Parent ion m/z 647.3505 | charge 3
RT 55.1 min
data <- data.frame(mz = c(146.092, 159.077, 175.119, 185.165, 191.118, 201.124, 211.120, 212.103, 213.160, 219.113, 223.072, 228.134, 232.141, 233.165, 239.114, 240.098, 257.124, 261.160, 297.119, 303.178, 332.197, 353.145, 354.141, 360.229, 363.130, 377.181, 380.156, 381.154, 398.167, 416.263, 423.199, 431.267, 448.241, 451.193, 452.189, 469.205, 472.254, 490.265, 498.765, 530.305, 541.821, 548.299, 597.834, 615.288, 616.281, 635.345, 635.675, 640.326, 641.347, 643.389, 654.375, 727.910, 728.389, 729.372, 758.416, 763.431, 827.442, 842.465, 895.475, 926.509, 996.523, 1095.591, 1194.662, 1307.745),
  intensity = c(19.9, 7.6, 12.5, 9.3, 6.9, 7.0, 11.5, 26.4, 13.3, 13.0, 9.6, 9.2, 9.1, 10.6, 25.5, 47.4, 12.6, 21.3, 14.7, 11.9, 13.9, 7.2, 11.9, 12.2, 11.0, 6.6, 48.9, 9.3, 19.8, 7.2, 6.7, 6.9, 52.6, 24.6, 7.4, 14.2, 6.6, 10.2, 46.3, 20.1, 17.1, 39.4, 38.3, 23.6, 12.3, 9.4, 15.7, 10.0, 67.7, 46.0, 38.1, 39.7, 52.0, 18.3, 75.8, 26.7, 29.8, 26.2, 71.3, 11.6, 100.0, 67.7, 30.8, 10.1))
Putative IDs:
* QQGTAFLVVTHDLNLAGR, 99%
Modifications: none
Chemical formula: C85H138N26O26
Share of listed intensity explained: 79%
Cleavages seen: 15 of 17
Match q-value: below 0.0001
From protein: Lipoprotein-releasing system ATP-binding protein LolD (lolD, Q7N3A6)
Location: 195-212
Precursor neutral mass: 1939.030 Da
Residues whose order the peaks leave open: G3-T4
Peak assignments: 159.08 [int GT] | 175.12 [y1] | 185.17 [int LV-CO] | 191.12 [int AF-CO] | 201.12 [int VT] | 213.16 [int LV] | 219.11 [int AF] | 228.13 [int LN] | 232.14 [y2] | 233.17 [int FL-CO] | 239.11 [b2-H2O] | 240.10 [b2-NH3] | 257.12 [b2] | 261.16 [int FL] | 297.12 [b3-NH3] | 303.18 [y3] | 332.20 [int AFL] | 354.14 [int THD] | 360.23 [int FLV] | 377.18 [int GTAF] | 398.17 [b4-NH3] | 416.26 [y4] | 431.27 [int AFLV] | 448.24 [y8++] | 469.21 [b5-NH3] | 498.77 [y9++] | 530.31 [y5] | 548.30 [y10++] | 597.83 [y11++] | 615.29 [b6-H2O] | 616.28 [b6-H2O iso1] | 640.33 [b12-H2O++] | 641.35 [parent-H2O+++] | 643.39 [y6] | 654.38 [y12++] | 727.91 [y13++] | 758.42 [y7] | 763.43 [y14++] | 827.44 [b8-H2O] | 842.47 [y16++] | 895.48 [y8] | 926.51 [b9-H2O] | 996.52 [y9] | 1095.59 [y10] | 1194.66 [y11] | 1307.75 [y12]

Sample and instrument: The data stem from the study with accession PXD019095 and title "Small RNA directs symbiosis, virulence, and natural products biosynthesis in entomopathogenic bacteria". organism=Photorhabdus laumondii. The digest was prepared with trypsin. Recorded on Q Exactive.